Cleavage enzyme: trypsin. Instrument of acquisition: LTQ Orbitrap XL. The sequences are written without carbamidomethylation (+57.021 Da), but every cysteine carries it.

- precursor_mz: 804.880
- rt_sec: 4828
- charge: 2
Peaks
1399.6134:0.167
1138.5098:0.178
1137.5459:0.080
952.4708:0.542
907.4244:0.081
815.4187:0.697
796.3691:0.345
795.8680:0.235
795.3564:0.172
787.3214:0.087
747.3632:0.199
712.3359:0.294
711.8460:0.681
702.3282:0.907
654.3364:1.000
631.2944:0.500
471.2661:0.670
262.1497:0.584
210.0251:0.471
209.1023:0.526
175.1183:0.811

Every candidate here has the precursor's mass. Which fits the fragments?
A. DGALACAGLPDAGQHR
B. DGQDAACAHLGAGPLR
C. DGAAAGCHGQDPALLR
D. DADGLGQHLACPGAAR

D: DADGLGQHLACPGAAR. Per candidate, the matched b and y ions number 2 for A, 2 for B, 2 for C and 11 for D.

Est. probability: 0.99
Ion assignments:
175.1183 y1
471.2661 y5
631.2944 y6
654.3364 y13 2+
702.3282 y7
711.8460 y14 2+
747.3632 y15 2+
795.8680 parent-H2O 2+
796.3691 parent-NH3 2+
815.4187 y8
907.4244 b9
952.4708 y9
1137.5459 y11